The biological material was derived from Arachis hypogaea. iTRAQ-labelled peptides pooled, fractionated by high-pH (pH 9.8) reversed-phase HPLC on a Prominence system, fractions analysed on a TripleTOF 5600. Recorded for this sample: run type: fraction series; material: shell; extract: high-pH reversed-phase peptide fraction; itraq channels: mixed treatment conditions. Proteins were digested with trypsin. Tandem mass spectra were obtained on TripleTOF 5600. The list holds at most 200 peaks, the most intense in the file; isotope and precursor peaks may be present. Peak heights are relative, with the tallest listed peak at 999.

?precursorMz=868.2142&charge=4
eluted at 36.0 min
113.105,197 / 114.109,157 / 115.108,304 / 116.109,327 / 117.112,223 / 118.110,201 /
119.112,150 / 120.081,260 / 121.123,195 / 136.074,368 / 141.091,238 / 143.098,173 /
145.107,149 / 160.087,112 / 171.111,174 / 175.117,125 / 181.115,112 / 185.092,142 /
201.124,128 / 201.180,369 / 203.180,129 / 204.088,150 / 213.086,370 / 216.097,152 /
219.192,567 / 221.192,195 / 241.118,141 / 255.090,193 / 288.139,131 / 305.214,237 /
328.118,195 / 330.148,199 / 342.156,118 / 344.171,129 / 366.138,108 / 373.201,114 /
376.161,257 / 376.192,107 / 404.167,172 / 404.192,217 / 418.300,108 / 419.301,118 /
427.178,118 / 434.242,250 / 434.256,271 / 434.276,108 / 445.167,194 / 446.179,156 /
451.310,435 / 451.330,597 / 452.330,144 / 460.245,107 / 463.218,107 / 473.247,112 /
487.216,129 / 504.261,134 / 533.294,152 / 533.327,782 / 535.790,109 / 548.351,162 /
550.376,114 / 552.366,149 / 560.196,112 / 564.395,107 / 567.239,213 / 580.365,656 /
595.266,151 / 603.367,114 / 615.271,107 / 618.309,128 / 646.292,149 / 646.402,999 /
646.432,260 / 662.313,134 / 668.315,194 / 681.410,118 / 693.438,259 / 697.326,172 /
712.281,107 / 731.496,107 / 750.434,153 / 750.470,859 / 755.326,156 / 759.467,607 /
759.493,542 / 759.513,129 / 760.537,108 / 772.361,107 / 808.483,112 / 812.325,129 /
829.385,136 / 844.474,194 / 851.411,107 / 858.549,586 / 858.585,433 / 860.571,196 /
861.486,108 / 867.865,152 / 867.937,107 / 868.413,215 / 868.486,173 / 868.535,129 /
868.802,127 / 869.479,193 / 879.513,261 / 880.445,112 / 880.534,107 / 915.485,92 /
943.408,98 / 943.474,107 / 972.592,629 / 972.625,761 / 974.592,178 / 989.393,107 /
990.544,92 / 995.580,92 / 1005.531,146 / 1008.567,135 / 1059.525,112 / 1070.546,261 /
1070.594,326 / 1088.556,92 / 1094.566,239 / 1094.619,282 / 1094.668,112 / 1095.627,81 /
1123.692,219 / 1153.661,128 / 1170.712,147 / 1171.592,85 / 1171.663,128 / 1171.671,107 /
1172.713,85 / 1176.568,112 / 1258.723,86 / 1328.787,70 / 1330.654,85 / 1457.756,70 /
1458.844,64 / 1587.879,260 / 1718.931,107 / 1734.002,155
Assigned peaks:
451.310: y(1)
580.365: y(2)
693.438: y(3)
750.470: y(4)
879.513: y(5)
1094.619: y(7)
1457.756: y(10)
434.256: b(1)
533.327: b(2)
646.402: b(3)
759.493: b(4)
858.549: b(5)
972.592: b(6)
1170.712: b(8)
861.486: y(5)-H2O
990.544: y(6)-NH3
1153.661: b(8)-NH3
731.496: a(4)
487.216: internal PTSSN
615.271: internal PTSSNQ
136.074: imm. Y
305.214: cleaved tag
113.105: tag reporter
114.109: tag reporter
115.108: tag reporter
116.109: tag reporter
117.112: tag reporter
118.110: tag reporter
119.112: tag reporter
121.123: tag reporter
1095.627: y(7) iso1
Likeliest peptide: (+304.21)-EVLIVNPTSSNQVDPDYSLSQEGLEK(+304.21)
Match confidence: almost certain
Theoretical neutral mass: 3468.8085 Da
Precursor error: +5.5 ppm
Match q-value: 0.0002
Source protein: ACT domain-containing protein (Ahy_B03g061776, A0A444ZS01)
Measured neutral mass: 3468.828 Da